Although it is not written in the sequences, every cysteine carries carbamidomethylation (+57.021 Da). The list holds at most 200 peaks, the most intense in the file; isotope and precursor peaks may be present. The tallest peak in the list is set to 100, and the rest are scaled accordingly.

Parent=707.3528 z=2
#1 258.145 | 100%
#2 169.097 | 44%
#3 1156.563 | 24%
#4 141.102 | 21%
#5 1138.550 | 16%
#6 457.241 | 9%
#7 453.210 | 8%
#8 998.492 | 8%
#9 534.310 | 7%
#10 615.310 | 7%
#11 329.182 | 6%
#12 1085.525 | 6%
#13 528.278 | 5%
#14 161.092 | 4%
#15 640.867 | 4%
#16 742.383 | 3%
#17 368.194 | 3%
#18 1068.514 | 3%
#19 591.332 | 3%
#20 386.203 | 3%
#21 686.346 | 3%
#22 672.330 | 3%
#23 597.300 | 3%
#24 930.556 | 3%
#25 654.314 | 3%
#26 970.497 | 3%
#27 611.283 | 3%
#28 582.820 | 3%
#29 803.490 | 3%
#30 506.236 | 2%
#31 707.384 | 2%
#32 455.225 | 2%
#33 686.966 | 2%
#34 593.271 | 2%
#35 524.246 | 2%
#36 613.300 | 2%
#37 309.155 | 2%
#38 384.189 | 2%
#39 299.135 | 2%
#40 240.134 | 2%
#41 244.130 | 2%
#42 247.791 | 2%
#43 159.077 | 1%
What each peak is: 258.145 -> y3; 169.097 -> PA internal; 1156.563 -> b14; 141.102 -> PA-CO internal; 1138.550 -> b14-H2O; 457.241 -> b5; 998.492 -> b12; 615.310 -> b7; 329.182 -> y4; 1085.525 -> b13; 528.278 -> b6; 161.092 -> y2; 368.194 -> b4-H2O; 386.203 -> b4; 672.330 -> b8; 597.300 -> b7-H2O; 970.497 -> a12; 455.225 -> b11-H2O++; 240.134 -> y3-H2O; 244.130 -> DK internal; 159.077 -> a2
Candidate sequences:
- ADKAAASGPASASAPAA [0.99]
Mods: none; Elemental formula: C58H96N18O23; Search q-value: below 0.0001; Observed mass: 1412.691 Da

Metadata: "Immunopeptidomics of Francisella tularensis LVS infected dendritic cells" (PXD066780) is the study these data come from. MHC-II (I-Ab) complexes were immunoprecipitated with Y-3P antibody, acid-eluted and cleaned by SCX and C18 solid-phase extraction. Bacterial pellets were lysed in SDC and digested with Lys-C/trypsin. Nano-LC C18 reversed phase with positive-mode HCD DDA on a Q Exactive. Protease treatment was omitted before the peptides were measured. Note that the instrument was Q Exactive.